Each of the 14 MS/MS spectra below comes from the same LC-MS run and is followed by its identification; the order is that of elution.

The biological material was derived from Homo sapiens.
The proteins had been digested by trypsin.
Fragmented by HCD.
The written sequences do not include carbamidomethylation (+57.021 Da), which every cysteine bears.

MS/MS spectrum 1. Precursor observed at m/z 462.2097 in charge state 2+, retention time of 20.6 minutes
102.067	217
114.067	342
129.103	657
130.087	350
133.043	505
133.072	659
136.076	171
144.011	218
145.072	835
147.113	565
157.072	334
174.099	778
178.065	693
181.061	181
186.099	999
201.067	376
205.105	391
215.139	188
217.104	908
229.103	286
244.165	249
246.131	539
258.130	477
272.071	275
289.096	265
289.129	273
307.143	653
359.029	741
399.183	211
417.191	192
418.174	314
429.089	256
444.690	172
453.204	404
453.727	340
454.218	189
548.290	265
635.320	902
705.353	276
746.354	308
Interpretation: CQSLQCK, probability 0.98
Peak annotations:
147.113: y1
307.143: y2
548.290: y4
635.320: y5
289.096: b2
129.103: y1-H2O
130.087: y1-NH3
417.191: y3-H2O
418.174: y3-NH3
746.354: y6-NH3
272.071: b2-NH3
133.043: a1
453.204: parent-H2O 2+

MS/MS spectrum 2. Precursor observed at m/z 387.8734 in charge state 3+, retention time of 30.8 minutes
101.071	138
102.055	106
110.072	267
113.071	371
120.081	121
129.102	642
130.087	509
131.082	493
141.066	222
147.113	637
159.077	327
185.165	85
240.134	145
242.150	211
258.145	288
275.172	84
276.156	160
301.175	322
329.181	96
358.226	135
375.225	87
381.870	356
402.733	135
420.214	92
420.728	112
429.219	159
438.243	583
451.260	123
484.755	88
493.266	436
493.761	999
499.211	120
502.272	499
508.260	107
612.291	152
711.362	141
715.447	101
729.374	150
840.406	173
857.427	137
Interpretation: GTQCARIVEK, probability 0.99
Peak annotations:
147.113: y1
276.156: y2
375.225: y3
715.447: y6
358.226: y6 2+
438.243: y7 2+
502.272: y8 2+
159.077: b2
129.102: y1-H2O
130.087: y1-NH3
258.145: y2-H2O
493.266: y8-H2O 2+
493.761: y8-NH3 2+
141.066: b2-H2O
131.082: a2
381.870: parent-H2O 3+
101.071: imm(Q)
102.055: imm(E)

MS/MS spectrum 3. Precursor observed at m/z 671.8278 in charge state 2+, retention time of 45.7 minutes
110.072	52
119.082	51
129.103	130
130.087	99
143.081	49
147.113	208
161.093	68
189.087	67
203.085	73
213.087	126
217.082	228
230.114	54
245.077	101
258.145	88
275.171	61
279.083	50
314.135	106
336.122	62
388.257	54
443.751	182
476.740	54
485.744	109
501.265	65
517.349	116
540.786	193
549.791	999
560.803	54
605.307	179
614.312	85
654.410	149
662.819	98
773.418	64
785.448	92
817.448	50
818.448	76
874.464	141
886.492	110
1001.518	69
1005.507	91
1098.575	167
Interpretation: DEPDTMHTRLK, probability 0.99
Peak annotations:
147.113: y1
517.349: y4
654.410: y5
785.448: y6
886.492: y7
443.751: y7 2+
1001.518: y8
501.265: y8 2+
1098.575: y9
549.791: y9 2+
614.312: y10 2+
245.077: b2
129.103: y1-H2O
130.087: y1-NH3
540.786: y9-H2O 2+
605.307: y10-H2O 2+
217.082: a2
314.135: a3
662.819: parent-H2O 2+
213.087: int(PD)
110.072: imm(H)

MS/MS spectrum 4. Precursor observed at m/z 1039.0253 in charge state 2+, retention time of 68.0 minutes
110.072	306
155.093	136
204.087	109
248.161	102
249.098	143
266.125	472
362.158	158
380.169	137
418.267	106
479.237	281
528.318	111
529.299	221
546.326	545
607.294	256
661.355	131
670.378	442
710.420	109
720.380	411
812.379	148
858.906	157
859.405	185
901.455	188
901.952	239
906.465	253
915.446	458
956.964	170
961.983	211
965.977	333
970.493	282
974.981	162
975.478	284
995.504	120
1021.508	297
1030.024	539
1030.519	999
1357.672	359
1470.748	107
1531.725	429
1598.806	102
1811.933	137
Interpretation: HQNVQLPREGQEDQGLTK, probability 0.99
Peak annotations:
248.161: y2
418.267: y4
546.326: y5
661.355: y6
975.478: y9
1357.672: y12
1470.748: y13
1598.806: y14
1811.933: y16
906.465: y16 2+
970.493: y17 2+
266.125: b2
380.169: b3
479.237: b4
607.294: b5
720.380: b6
1531.725: b13
858.906: b15 2+
915.446: b16 2+
965.977: b17 2+
528.318: y5-H2O
529.299: y5-NH3
961.983: y17-NH3 2+
249.098: b2-NH3
362.158: b3-H2O
956.964: b17-H2O 2+
1030.024: parent-H2O 2+
1030.519: parent-NH3 2+
110.072: imm(H)
859.405: b15 2+ 13C

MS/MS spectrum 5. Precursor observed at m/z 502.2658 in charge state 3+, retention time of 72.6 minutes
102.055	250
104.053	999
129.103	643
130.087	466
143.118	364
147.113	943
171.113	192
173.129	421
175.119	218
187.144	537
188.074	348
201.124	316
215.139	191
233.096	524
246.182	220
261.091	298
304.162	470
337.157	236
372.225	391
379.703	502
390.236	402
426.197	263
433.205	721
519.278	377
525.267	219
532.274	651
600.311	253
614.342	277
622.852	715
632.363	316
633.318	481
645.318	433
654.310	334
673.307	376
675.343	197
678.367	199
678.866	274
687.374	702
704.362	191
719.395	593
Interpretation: MEQRQISLEGSVK, probability 0.99
Peak annotations:
147.113: y1
246.182: y2
390.236: y4
519.278: y5
632.363: y6
719.395: y7
622.852: y11 2+
687.374: y12 2+
261.091: b2
673.307: b5
337.157: b5 2+
129.103: y1-H2O
130.087: y1-NH3
372.225: y4-H2O
678.367: y12-H2O 2+
678.866: y12-NH3 2+
233.096: a2
645.318: a5
173.129: int(IS-CO)
201.124: int(IS)
102.055: imm(E)
104.053: imm(M)

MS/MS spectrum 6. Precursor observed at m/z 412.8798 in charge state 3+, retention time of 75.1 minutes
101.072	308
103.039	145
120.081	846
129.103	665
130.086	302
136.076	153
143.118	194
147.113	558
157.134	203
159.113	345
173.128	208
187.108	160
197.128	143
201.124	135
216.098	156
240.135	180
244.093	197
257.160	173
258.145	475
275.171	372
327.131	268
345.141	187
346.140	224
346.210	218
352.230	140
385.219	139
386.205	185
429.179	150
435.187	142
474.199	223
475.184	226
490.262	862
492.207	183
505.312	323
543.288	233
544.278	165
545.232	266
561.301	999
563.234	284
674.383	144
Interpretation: QDTFALASQQK, probability 0.99
Peak annotations:
147.113: y1
275.171: y2
490.262: y4
561.301: y5
674.383: y6
244.093: b2
345.141: b3
492.207: b4
129.103: y1-H2O
130.086: y1-NH3
257.160: y2-H2O
258.145: y2-NH3
385.219: y3-H2O
386.205: y3-NH3
543.288: y5-H2O
544.278: y5-NH3
327.131: b3-H2O
474.199: b4-H2O
475.184: b4-NH3
545.232: b5-H2O
101.072: a1
216.098: a2
435.187: int(DTFA)
120.081: imm(F)

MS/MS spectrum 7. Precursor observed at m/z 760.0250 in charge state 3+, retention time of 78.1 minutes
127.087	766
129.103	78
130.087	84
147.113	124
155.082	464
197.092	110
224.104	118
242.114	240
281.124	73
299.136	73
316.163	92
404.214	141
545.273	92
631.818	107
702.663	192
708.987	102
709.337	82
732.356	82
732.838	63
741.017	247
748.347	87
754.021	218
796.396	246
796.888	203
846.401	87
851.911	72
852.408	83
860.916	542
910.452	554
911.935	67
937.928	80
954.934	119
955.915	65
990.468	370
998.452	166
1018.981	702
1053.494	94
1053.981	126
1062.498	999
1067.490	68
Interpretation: GPSGCVESLEVTCRRADAGEK, probability 0.98
Peak annotations:
147.113: y1
404.214: y4
631.818: y11 2+
796.396: y14 2+
860.916: y15 2+
910.452: y16 2+
990.468: y17 2+
1018.981: y18 2+
741.017: y20 3+
155.082: b2
242.114: b3
299.136: b4
937.928: b17 2+
129.103: y1-H2O
130.087: y1-NH3
851.911: y15-H2O 2+
852.408: y15-NH3 2+
1053.494: y19-H2O 2+
1053.981: y19-NH3 2+
224.104: b3-H2O
281.124: b4-H2O
127.087: a2
754.021: parent-H2O 3+

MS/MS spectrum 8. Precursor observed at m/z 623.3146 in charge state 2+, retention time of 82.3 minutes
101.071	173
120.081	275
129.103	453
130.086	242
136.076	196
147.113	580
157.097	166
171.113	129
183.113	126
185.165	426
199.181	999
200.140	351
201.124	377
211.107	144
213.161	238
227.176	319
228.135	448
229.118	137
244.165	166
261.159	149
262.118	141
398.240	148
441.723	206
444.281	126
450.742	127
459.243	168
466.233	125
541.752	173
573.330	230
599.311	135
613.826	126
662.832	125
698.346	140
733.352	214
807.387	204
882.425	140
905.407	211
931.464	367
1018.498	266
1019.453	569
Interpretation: LLNGDCPESLK, probability 0.99
Peak annotations:
147.113: y1
573.330: y5
733.352: y6
905.407: y8
1019.453: y9
227.176: b2
398.240: b4
129.103: y1-H2O
130.086: y1-NH3
459.243: y4-NH3
199.181: a2

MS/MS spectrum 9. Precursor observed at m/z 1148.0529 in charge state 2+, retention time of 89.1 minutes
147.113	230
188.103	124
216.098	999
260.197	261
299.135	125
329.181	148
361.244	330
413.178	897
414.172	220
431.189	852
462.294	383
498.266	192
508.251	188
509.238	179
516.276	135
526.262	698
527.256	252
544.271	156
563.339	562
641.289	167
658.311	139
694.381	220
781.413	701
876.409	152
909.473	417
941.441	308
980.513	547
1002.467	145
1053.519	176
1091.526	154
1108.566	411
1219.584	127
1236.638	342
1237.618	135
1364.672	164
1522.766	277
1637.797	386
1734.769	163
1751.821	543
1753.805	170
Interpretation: NTNTINN(deam)GTQQQAQSMTTTIK, probability 0.98
Peak annotations:
147.113: y1
260.197: y2
361.244: y3
462.294: y4
563.339: y5
694.381: y6
781.413: y7
909.473: y8
980.513: y9
1108.566: y10
1236.638: y11
1364.672: y12
1522.766: y14
1637.797: y15
1751.821: y16
876.409: y16 2+
216.098: b2
431.189: b4
544.271: b5
658.311: b6
1091.526: y10-NH3
1219.584: y11-NH3
413.178: b4-H2O
526.262: b5-H2O
641.289: b6-NH3
188.103: a2
516.276: a5
329.181: int(NTI)

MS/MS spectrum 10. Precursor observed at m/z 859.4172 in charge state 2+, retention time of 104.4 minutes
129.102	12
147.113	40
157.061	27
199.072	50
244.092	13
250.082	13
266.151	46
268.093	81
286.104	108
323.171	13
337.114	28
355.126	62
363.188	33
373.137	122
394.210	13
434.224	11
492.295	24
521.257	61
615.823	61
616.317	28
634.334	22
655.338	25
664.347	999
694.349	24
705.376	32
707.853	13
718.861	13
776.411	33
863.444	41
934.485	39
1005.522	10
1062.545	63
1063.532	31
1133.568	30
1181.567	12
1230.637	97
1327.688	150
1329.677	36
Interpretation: (ac)-SSSSPPAGAASAAISASEK, probability 0.99
Peak annotations:
147.113: y1
363.188: y3
434.224: y4
521.257: y5
634.334: y6
705.376: y7
776.411: y8
863.444: y9
934.485: y10
1005.522: y11
1062.545: y12
1230.637: y14
615.823: y14 2+
1327.688: y15
664.347: y15 2+
129.102: y1-H2O
655.338: y15-H2O 2+
199.072: b2-H2O
286.104: b3-H2O
373.137: b4-H2O
266.151: int(PPA)
323.171: int(PPAG)
394.210: int(PPAGA)

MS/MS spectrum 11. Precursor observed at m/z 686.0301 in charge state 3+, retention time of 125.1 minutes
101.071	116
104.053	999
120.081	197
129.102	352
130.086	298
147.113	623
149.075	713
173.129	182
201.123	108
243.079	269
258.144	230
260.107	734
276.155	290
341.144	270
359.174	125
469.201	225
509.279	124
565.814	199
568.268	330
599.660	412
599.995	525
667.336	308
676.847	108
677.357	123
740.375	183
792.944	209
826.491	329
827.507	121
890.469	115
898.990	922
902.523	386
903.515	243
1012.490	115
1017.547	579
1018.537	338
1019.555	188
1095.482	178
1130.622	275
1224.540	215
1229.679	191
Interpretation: MQPDQQVVIN(deam)CAIVRGVK, probability 0.90
Peak annotations:
147.113: y1
902.523: y8
1017.547: y9
509.279: y9 2+
1130.622: y10
565.814: y10 2+
1229.679: y11
792.944: y14 2+
898.990: y16 2+
599.660: y16 3+
260.107: b2
129.102: y1-H2O
130.086: y1-NH3
890.469: y16-NH3 2+
243.079: b2-NH3
341.144: int(QPD)
469.201: int(QPDQ)
568.268: int(PDQQV)
667.336: int(PDQQVV)
101.071: imm(Q)
104.053: imm(M)
599.995: y16 3+ 13C

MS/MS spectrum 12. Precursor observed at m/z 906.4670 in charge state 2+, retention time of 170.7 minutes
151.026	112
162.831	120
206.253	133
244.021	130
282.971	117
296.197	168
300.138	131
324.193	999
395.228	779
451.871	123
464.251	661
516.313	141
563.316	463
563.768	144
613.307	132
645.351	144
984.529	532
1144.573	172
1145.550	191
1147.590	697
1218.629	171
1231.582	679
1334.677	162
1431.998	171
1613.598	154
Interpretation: (pyro)-QLVASVSCPELEGQIAK, probability 0.90
Peak annotations:
516.313: y5
645.351: y6
984.529: y9
1144.573: y10
1231.582: y11
324.193: b3
395.228: b4
464.251: b5-H2O
563.316: b6-H2O
296.197: a3

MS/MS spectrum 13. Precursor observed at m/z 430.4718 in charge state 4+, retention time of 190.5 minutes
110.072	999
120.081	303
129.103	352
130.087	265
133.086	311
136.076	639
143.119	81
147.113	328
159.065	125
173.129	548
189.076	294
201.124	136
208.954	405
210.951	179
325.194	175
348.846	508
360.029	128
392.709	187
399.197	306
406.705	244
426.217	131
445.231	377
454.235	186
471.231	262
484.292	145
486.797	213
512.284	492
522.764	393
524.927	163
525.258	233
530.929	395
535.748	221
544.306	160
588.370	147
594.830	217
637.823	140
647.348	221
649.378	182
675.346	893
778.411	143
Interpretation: (ac)-ARELYHEEFARAGK, probability 0.99
Peak annotations:
147.113: y1
649.378: y6
325.194: y6 2+
778.411: y7
454.235: y8 2+
522.764: y9 2+
348.846: y9 3+
399.197: b3
512.284: b4
675.346: b5
406.705: b6 2+
471.231: b7 2+
535.748: b8 2+
524.927: b13 3+
129.103: y1-H2O
130.087: y1-NH3
445.231: y8-H2O 2+
484.292: a4
647.348: a5
426.217: parent-NH3 4+
110.072: imm(H)
120.081: imm(F)
136.076: imm(Y)
525.258: b13 3+ 13C

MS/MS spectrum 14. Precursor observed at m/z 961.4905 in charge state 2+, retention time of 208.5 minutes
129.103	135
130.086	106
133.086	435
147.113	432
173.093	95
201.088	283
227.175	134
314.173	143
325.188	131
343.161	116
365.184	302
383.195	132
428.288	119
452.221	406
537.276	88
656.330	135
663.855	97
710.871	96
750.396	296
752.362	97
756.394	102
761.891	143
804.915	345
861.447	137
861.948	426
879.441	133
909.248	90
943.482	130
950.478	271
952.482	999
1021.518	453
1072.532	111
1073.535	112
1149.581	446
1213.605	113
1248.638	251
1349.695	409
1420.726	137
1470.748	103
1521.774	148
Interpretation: EALSTATVQAAERAASSMK, probability 0.99
Peak annotations:
147.113: y1
365.184: y3
452.221: y4
750.396: y7
879.441: y8
950.478: y9
1021.518: y10
1149.581: y11
1248.638: y12
1349.695: y13
1420.726: y14
710.871: y14 2+
1521.774: y15
804.915: y16 2+
861.447: y17 2+
201.088: b2
314.173: b3
1470.748: b15
129.103: y1-H2O
130.086: y1-NH3
383.195: b4-H2O
656.330: b7-H2O
173.093: a2
952.482: parent-H2O 2+